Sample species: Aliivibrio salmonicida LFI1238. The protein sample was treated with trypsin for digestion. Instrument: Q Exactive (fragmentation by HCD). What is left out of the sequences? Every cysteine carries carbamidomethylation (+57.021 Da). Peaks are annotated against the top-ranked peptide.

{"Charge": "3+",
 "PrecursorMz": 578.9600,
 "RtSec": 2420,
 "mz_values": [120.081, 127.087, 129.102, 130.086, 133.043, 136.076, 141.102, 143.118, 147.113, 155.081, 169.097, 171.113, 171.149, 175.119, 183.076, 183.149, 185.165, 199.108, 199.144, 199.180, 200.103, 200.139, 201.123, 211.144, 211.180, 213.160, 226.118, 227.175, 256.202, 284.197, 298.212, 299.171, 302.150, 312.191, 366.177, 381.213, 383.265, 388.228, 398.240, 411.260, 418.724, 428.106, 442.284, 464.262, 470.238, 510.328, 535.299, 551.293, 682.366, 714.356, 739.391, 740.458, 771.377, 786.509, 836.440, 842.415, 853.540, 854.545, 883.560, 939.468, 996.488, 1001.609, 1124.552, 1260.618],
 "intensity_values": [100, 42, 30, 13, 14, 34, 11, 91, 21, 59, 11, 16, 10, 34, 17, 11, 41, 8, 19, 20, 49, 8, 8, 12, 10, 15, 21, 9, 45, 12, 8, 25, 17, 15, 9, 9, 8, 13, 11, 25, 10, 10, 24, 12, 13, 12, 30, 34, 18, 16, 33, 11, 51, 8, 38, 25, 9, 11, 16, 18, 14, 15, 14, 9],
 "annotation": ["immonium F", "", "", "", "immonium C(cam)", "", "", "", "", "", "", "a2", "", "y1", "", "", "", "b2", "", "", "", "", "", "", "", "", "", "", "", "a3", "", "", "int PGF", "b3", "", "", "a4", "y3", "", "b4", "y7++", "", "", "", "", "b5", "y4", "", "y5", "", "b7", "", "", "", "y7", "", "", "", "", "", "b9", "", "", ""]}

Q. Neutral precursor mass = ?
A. In daltons, 1733.858, from (m/z − 1.00728) × 3.

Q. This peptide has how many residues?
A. Length: 15 residues.

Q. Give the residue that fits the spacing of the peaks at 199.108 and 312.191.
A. Spacing 113.083 -> leucine or isoleucine (L/I), residue mass 113.084.

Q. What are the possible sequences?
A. TPIVVNDCPGFFVNR [99%]
Likely also present: AQVVVLGAGPAGYSAAFR (3+), giving 200.103 b2, 299.171 b3, 398.240 b4, 464.262 y4, 551.293 y5, 714.356 y6, 771.377 y7, 842.415 y8, 939.468 y9, 1124.552 y12